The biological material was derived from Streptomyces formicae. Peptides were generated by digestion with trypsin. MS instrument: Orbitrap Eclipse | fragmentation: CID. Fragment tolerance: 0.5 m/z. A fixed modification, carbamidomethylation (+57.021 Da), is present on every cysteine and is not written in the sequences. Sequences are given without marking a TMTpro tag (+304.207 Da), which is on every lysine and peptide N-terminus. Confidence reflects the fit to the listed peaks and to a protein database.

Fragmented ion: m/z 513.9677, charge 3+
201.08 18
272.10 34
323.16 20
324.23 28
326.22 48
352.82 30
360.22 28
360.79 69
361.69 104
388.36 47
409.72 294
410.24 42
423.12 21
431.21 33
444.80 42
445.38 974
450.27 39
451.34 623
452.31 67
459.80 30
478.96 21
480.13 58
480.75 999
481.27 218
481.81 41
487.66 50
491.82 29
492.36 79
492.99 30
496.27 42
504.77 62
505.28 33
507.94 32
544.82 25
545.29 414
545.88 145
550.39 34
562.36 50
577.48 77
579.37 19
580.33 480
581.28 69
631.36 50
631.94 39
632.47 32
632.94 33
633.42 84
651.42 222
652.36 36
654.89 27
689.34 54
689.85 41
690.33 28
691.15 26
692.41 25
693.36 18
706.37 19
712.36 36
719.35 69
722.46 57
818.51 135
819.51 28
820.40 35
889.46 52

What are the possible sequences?
DVEAVAAEK
ID confidence: 0.99
Other candidates: none

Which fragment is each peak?
480.75 -> b7++, 445.38 -> b6++, 451.34 -> y1+, 580.33 -> y2+, 545.29 -> b8++, 409.72 -> b5++, 651.42 -> y3+, 818.51 -> b5+, 361.69 -> y4++, 633.42 -> y3-H2O+, 719.35 -> b4+, 581.28 -> y2+ 13C, 452.31 -> y1+ 13C, 722.46 -> y4+, 889.46 -> b6+, 562.36 -> y2-H2O+, 652.36 -> y3+ 13C, 360.22 -> b4++, 819.51 -> b5+ 13C

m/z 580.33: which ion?
That's y2+ at m/z 580.33, in other words the last 2 residues (EK), charge 1+.

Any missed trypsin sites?
None were missed.

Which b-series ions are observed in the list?
b4, b5, b6, b7 and b8.